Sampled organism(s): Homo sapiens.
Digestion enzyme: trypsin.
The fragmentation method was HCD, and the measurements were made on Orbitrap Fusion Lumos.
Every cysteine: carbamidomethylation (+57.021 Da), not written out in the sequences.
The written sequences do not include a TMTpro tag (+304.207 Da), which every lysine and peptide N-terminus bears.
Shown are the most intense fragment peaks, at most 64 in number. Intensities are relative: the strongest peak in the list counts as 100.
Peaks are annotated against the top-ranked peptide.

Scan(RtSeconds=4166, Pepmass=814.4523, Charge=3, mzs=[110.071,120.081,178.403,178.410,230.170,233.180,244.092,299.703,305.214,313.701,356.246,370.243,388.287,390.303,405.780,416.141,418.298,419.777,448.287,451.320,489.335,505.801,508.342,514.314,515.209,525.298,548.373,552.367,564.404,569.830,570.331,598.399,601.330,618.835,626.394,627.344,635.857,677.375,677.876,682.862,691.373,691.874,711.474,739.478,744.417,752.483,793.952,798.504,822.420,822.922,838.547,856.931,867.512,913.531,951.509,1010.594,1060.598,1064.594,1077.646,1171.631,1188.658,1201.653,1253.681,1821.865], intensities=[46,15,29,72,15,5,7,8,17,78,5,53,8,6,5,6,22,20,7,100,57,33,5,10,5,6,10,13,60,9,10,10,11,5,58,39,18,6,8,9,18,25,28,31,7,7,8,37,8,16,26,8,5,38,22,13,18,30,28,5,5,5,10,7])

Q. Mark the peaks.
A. 451.320 = y1 +K | 564.404 = y2 +L | 711.474 = y3 +F | 798.504 = y4 +S | 913.531 = y5 +D | 1060.598 = y6 +F | 1188.658 = y7 +Q | 418.298 = b1 +L | 489.335 = b2 +A | 626.394 = b3 +H | 313.701 = b3++ | 739.478 = b4 +L | 370.243 = b4++ | 838.547 = b5 +V | 419.777 = b5++ | 448.287 = b6++ +G | 1010.594 = b7 +D | 505.801 = b7++ | 569.830 = b8++ +Q | 1253.681 = b9 +D | 627.344 = b9++ | 691.373 = b10++ +Q | 822.420 = b12++ +FD | 1171.631 = y7-NH3 | 618.835 = b9-NH3++ | 682.862 = b10-NH3++ | 856.931 = b13-H2O++ | 390.303 = a1 | 598.399 = a3 | 244.092 = internal DQ | 416.141 = internal GDQD | 110.071 = Imm-H | 120.081 = Imm-F | 305.214 = intact tag | 570.331 = b8++ isotope | 691.874 = b10++ isotope | 822.922 = b12++ isotope

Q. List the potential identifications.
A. LAHLVGDQDQFDSFLK
Assignment confidence: 99%

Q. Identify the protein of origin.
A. Aminopeptidase B (RNPEP, Q9H4A4), residues 424 to 439.

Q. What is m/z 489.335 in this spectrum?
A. m/z 489.335: b2, the first 2 residues (LA), charge 1+.